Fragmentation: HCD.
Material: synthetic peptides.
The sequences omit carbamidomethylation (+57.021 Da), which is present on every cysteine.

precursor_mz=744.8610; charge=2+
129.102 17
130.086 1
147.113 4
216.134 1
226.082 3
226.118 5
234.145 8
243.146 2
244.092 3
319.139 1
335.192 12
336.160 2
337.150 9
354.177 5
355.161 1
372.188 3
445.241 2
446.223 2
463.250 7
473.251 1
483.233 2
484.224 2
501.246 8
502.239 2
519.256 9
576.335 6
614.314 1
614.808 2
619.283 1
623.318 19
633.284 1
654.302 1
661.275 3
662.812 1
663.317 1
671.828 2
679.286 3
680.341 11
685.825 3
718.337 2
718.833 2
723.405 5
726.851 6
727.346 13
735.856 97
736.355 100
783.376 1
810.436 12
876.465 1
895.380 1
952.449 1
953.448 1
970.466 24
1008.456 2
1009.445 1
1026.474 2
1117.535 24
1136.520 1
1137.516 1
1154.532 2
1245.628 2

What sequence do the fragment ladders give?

In neutral form, the 2+ precursor at m/z 744.8610 has a mass of 1487.707 Da.

y series, reading in from the C-terminus, initial value water plus a proton (19.018):
y1 147.113: +128.095 = K
y2 234.145: +87.032 = S
y3 335.192: +101.047 = T
y4 463.250: +128.058 = Q
y5 576.335: +113.085 = L/I
y6 723.405: +147.070 = F
y7 810.436: +87.031 = S
y8 970.466: +160.030 = C(+57.02)
y9 1117.535: +147.069 = F
y10 1245.628: +128.093 = K
MH+ - last y ion: 243.09 = a mass that would fit D + Q, or E + N, or G + W

The b-ion series, read from the N-terminus, with a start of 1.007 (one proton):
b2 244.092: +243.085 = a mass that would fit D + Q, or E + N, or G + W
b3 372.188: +128.096 = K
b4 519.256: +147.068 = F
b5 679.286: +160.030 = C(+57.02)
b(n) 1026.474: +347.188 = residues not identified by this step
b(n) 1154.532: +128.058 = Q
From the last b ion up to MH+ less water: 316.17 = residues not identified by this step

These singly charged ions give only part of the sequence: [243.085]KFCSFLQTSK. L is written for L/I.

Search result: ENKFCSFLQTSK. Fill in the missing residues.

EN accounts for the 243.085 gap (calc. 243.086).
The peptide's calculated mass is 1487.708 Da.

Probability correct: 99%
Identified fragments: 147.113: y1; 234.145: y2; 335.192: y3; 463.250: y4; 576.335: y5; 723.405: y6; 810.436: y7; 970.466: y8; 1117.535: y9; 1245.628: y10; 623.318: y10^2; 680.341: y11^2; 244.092: b2; 372.188: b3; 519.256: b4; 679.286: b5; 1026.474: b8; 1154.532: b9; 129.102: y1-H2O; 130.086: y1-NH3; 216.134: y2-H2O; 445.241: y4-H2O; 446.223: y4-NH3; 952.449: y8-H2O; 953.448: y8-NH3; 614.314: y10-H2O^2; 614.808: y10-NH3^2; 671.828: y11-NH3^2; 226.082: b2-H2O; 354.177: b3-H2O; 355.161: b3-NH3; 501.246: b4-H2O; 661.275: b5-H2O; 895.380: b7-H2O; 1008.456: b8-H2O; 1009.445: b8-NH3; 1136.520: b9-H2O; 619.283: b10-H2O^2; 735.856: precursor-H2O^2; 736.355: precursor-NH3^2; 243.146: internal NK; 1137.516: b9-H2O+i